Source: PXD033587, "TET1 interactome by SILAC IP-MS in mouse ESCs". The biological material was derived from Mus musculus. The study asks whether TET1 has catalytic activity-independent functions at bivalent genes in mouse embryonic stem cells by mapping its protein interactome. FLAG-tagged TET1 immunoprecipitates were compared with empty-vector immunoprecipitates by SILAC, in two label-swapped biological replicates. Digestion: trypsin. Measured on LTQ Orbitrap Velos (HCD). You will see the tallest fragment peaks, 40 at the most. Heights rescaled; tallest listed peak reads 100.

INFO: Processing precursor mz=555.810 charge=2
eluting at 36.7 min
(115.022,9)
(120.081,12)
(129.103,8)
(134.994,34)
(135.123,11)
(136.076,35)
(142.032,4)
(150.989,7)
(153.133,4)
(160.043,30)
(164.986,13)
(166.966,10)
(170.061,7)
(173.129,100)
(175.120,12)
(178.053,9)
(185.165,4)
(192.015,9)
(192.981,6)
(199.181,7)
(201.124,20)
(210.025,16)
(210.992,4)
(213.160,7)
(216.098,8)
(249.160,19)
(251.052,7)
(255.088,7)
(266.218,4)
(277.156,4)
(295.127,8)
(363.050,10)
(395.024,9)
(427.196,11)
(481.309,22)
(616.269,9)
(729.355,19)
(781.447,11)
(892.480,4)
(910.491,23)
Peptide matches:
1. SIESNVSQIK(+6.02) - 99%
Mods: a heavy SILAC label on K10; Molecular formula: C40[13C]6H81N13O18; Theoretical neutral mass: 1109.6024 Da; Order not shown by the fragments: S1-I2, S4-V6, S7-Q8
Interpreted peaks: y1 (153.13), y2 (266.22), y4 (481.31), y7 (781.45), y8 (910.49), b2 (201.12), y1-18 (135.12), y8-18 (892.48), a2 (173.13)